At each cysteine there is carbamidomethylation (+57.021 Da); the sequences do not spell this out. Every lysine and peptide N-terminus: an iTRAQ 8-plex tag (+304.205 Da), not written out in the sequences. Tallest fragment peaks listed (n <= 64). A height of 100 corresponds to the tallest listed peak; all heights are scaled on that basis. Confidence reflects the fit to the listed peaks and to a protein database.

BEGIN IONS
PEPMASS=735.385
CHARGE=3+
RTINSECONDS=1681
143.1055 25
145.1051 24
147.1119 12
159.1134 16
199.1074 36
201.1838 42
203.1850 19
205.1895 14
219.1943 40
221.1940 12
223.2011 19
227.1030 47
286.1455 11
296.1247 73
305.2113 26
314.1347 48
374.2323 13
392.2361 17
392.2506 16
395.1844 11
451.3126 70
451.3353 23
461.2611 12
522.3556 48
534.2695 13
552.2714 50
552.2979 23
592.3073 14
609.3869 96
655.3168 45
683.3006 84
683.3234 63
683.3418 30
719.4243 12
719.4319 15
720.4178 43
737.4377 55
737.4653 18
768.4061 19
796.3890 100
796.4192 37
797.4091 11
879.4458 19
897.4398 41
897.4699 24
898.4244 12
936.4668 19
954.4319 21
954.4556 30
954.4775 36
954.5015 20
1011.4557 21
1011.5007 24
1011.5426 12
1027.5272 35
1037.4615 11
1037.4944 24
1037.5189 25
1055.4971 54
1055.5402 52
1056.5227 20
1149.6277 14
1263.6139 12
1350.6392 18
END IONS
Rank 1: SCMLTGTPESVQSAK, confident, 99%
Modifications: only the fixed ones
Calculated monoisotopic mass: 2203.1438 Da
Share of listed intensity explained: 52%
Bonds covered: 11 of 14
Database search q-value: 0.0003
Protein's organism: Felis catus
Precursor neutral mass: 2203.133 Da
Matched peaks:
199.11 → internal TP
227.10 → internal PE
305.21 → whole tag
314.13 → internal PES
392.25 → b1
451.31 → y1
522.36 → y2
534.27 → b2-H2O
552.27 → b2
609.39 → y3
655.32 → a3
683.32 → b3
719.43 → y4-H2O
720.42 → y4-NH3
737.44 → y4
796.39 → b4
879.45 → b5-H2O
897.44 → b5
898.42 → y14-NH3^2+
936.47 → b6-H2O
954.48 → b6
1037.49 → b7-H2O
1055.50 → b7
1149.63 → y8
1263.61 → b9-H2O
1350.64 → b10-H2O

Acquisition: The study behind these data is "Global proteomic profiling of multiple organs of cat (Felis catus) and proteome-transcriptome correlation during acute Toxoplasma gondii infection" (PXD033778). The sample derives from Felis catus. Sample details: time: 7 days post-infection. Digested with trypsin. The experiment used TripleTOF 5600 as its mass spectrometer.